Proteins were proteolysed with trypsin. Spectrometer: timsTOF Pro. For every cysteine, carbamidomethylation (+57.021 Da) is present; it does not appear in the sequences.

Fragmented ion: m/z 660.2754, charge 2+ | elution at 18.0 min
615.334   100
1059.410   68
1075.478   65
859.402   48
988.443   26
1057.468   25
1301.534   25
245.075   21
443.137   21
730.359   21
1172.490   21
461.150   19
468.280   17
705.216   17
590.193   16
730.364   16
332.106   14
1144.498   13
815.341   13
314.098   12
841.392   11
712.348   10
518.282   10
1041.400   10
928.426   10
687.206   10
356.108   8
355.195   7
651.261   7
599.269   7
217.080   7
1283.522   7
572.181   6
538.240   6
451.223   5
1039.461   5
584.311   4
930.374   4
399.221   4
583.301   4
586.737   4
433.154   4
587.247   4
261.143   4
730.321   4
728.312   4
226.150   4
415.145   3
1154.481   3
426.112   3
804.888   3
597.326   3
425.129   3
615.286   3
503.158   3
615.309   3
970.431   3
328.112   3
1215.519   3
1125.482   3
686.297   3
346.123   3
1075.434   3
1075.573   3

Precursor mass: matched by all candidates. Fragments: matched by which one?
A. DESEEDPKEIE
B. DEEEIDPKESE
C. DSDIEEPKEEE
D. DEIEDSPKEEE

The answer is DESEEDPKEIE, option A. Ion matches (b and y): 16 for A, 5 for B, 1 for C and 4 for D.

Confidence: confident, 99%
Fragment annotation:
- a(2), 217.08
- b(2), 245.08
- y(2), 261.14
- b(3)-H2O, 314.10
- internal-ESE-H2O, 328.11
- b(3), 332.11
- internal-ESE, 346.12
- internal-PKE, 355.20
- a(4), 433.15
- b(4)-H2O, 443.14
- b(4), 461.15
- internal-PKEI, 468.28
- y(4), 518.28
- y(9) 2+, 538.24
- b(5)-H2O, 572.18
- b(5), 590.19
- y(5)-H2O, 597.33
- y(5), 615.33
- precursor-H2O 2+, 651.26
- b(6)-H2O, 687.21
- b(6), 705.22
- y(6)-H2O, 712.35
- y(6), 730.36
- y(7)-H2O, 841.39
- y(7), 859.40
- b(8), 930.37
- y(8)-H2O, 970.43
- y(8), 988.44
- b(9)-H2O, 1041.40
- y(9)-H2O, 1057.47
- b(9), 1059.41
- y(9), 1075.48
- a(10), 1144.50
- b(10)-H2O, 1154.48
- b(10), 1172.49